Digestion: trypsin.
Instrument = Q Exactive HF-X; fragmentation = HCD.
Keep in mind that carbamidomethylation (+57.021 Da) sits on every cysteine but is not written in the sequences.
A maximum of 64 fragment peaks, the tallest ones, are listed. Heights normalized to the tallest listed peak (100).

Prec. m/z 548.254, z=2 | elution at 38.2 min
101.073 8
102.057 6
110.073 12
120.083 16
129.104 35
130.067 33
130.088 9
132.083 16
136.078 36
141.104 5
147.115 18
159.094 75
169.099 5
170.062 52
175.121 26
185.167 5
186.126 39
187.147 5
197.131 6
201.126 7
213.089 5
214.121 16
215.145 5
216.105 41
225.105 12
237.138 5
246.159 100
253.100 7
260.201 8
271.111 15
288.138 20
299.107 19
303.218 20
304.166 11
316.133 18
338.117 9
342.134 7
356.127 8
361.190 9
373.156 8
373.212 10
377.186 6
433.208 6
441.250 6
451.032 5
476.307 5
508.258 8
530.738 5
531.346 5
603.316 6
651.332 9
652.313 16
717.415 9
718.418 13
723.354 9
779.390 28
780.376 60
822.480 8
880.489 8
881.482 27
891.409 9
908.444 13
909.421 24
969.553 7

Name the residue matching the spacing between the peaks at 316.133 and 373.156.
With a residue mass of 57.021, glycine (G) matches the gap of 57.023.

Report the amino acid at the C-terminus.
R, that is, arginine.

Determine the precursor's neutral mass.
Mass (neutral) 1094.493 Da, computed as (m/z − 1.00728) × 2.

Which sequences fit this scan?
WEGAGSFN(+0.98)AR (confidence 0.99)

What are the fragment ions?
y2 246.159 | imm. W 159.094 | y8 780.376 | y1 175.121 | y9 909.421 | a2 288.138 | b2 316.133 | imm. F 120.083 | y6 652.313 | y3 361.190 | y9-H2O 891.409 | y7 723.354 | b3 373.156 | y4 508.258 | imm. E 102.057

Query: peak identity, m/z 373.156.
m/z 373.156: b3, the first 3 residues (WEG), charge 1+.

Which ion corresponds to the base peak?
That's y2 at m/z 246.159, in other words the last 2 residues (AR), charge 1+.